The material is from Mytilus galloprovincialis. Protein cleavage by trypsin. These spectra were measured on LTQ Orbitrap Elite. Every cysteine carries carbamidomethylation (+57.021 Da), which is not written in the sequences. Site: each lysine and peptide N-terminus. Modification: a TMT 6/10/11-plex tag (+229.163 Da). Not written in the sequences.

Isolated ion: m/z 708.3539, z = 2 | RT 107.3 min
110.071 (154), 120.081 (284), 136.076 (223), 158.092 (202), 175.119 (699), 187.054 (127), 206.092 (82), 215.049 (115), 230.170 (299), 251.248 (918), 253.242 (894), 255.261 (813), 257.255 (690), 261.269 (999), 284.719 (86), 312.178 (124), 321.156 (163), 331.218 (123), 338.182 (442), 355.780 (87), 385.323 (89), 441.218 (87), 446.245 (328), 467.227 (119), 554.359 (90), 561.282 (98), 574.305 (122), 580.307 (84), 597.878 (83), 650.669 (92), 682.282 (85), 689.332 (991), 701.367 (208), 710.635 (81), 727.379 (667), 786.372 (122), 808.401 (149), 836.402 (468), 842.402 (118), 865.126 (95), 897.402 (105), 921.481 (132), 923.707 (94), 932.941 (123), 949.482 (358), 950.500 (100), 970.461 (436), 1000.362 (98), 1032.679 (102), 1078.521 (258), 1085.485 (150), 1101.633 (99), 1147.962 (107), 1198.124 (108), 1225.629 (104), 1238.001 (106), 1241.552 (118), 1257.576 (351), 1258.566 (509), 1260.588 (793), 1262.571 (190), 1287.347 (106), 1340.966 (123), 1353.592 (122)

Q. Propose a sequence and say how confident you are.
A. TDQDFIEYR (almost certain)

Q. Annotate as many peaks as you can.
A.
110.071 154 n/a
120.081 284 imm(F)
136.076 223 imm(Y)
158.092 202 y1-NH3
175.119 699 y1
187.054 127 n/a
206.092 82 n/a
215.049 115 n/a
230.170 299 cleaved tag
251.248 918 n/a
253.242 894 n/a
255.261 813 n/a
257.255 690 n/a
261.269 999 n/a
284.719 86 n/a
312.178 124 n/a
321.156 163 y2-NH3
331.218 123 b1
338.182 442 y2
355.780 87 n/a
385.323 89 n/a
441.218 87 n/a
446.245 328 b2
467.227 119 y3
554.359 90 n/a
561.282 98 n/a
574.305 122 b3
580.307 84 y4
597.878 83 n/a
650.669 92 n/a
682.282 85 n/a
689.332 991 b4
701.367 208 n/a
710.635 81 n/a
727.379 667 y5
786.372 122 n/a
808.401 149 a5
836.402 468 b5
842.402 118 y6
865.126 95 n/a
897.402 105 n/a
921.481 132 a6
923.707 94 n/a
932.941 123 n/a
949.482 358 b6
950.500 100 n/a
970.461 436 y7
1000.362 98 n/a
1032.679 102 n/a
1078.521 258 b7
1085.485 150 y8
1101.633 99 n/a
1147.962 107 n/a
1198.124 108 n/a
1225.629 104 n/a
1238.001 106 n/a
1241.552 118 n/a
1257.576 351 n/a
1258.566 509 n/a
1260.588 793 n/a
1262.571 190 n/a
1287.347 106 n/a
1340.966 123 n/a
1353.592 122 n/a

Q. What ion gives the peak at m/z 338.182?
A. Peak at m/z 338.182, assigned y2: the last 2 residues (YR), charge 1+.

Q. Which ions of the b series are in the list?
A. b1, b2, b3, b4, b5, b6 and b7.